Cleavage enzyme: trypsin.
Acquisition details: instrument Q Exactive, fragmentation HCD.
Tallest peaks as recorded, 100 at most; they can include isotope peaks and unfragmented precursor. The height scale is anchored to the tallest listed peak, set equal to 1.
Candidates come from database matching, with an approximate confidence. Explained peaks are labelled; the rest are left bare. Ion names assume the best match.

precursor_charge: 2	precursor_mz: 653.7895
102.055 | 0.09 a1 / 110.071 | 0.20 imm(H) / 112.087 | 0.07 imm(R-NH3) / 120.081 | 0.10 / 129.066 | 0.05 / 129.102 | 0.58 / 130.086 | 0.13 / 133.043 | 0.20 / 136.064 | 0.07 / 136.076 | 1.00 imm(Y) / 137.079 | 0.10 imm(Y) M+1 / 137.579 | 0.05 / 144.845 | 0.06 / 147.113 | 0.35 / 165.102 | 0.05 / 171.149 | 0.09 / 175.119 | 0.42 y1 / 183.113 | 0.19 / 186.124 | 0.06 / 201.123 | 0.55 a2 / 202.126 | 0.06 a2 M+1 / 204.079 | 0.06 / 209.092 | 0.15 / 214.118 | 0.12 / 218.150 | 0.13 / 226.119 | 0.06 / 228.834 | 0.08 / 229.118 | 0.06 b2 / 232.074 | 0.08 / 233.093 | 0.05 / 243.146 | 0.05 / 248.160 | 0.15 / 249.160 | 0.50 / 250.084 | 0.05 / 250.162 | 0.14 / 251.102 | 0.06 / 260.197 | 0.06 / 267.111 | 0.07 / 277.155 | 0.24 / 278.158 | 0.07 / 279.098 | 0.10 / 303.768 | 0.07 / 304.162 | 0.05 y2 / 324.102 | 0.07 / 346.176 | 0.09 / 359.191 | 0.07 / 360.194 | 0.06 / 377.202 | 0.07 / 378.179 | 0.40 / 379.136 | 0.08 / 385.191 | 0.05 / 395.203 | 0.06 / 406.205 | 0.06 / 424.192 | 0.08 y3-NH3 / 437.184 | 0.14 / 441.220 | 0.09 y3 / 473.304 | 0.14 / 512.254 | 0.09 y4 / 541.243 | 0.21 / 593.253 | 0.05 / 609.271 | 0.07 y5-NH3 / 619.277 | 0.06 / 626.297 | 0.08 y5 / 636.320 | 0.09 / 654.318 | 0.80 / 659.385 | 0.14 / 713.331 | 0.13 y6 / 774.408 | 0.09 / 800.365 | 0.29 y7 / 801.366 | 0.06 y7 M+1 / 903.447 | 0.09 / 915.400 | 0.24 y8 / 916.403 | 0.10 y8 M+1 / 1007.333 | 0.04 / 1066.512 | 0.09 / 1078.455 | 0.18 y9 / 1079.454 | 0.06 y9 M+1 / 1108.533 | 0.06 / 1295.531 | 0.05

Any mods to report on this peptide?
No, there is none to report.

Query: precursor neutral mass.
It is 1305.564 Da, since (m/z − 1.00728) × 2 gives that value.

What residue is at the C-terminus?
R = arginine.

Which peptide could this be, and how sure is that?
{"EVYDSSNAHER": 0.99}

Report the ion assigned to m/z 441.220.
The signal at m/z 441.220 corresponds to y3, namely the last 3 residues (HER), charge 1+.

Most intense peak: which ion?
The identity of the m/z 136.076 peak is imm(Y): the immonium ion of tyrosine.